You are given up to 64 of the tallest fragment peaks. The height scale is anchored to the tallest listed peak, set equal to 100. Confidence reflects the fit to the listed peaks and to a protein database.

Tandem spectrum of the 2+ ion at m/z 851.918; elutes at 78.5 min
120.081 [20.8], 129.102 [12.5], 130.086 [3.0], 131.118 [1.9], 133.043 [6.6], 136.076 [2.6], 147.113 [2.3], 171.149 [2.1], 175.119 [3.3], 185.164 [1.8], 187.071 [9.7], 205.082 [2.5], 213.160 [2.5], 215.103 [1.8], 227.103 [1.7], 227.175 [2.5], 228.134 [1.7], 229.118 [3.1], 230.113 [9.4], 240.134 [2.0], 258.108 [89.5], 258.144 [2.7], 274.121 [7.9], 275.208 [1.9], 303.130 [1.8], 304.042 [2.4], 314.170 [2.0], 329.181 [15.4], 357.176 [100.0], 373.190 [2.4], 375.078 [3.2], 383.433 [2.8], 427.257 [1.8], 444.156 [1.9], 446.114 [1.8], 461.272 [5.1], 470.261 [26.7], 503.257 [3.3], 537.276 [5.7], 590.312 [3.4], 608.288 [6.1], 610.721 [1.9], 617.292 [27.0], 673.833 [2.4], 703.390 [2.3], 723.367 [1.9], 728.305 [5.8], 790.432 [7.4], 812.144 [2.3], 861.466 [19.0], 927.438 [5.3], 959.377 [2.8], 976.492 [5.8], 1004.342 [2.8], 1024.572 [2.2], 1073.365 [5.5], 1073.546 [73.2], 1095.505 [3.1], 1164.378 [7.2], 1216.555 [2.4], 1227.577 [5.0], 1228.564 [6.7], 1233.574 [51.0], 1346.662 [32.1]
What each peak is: 147.113 [y1], 275.208 [y2], 461.272 [y4], 590.312 [y5], 703.390 [y6], 790.432 [y7], 861.466 [y8], 976.492 [y9], 1073.546 [y10], 537.276 [y10++], 1233.574 [y11], 617.292 [y11++], 1346.662 [y12], 673.833 [y12++], 723.367 [y13++], 258.108 [b2], 357.176 [b3], 470.261 [b4], 129.102 [y1-H2O], 130.086 [y1-NH3], 1216.555 [y11-NH3], 608.288 [y11-H2O++], 1095.505 [b10-H2O], 230.113 [a2], 329.181 [a3], 185.164 [int VI-CO], 187.071 [int DA], 213.160 [int VI], 274.121 [int IC(+57.02)], 373.190 [int VIC(+57.02)], 444.156 [int C(+57.02)PDA], 133.043 [immonium C(cam)]
Proposed sequence: (+43.01)-DVVIC(+57.02)PDASLEDAKK 85%; else anything else 15%
Modified residues: carbamylation on the N-terminus and carbamidomethylation on C5; Chemical formula: C71H119N19O27S; Theoretical neutral mass: 1701.8244 Da; Bond coverage: 12 of 14; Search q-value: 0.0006; Protein match: Parkinson disease protein 7 (PARK7, Q99497); Position in protein: 49-63; Protein's organism: Homo sapiens; Measured neutral mass: 1701.821 Da; Stretches of unproven order: D1-V2, D12-A13

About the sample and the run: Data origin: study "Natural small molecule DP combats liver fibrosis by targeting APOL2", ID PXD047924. This one is from Homo sapiens. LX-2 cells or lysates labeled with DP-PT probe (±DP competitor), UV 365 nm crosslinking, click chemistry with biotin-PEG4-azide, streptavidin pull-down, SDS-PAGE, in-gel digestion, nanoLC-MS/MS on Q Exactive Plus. The sample: strain: LX-2; material: hepatic stellate cells (live-cell labeling); comparison: 10 µM DP-PT probe versus no-probe control. Protein digestion was performed with trypsin. Precursors were fragmented using HCD.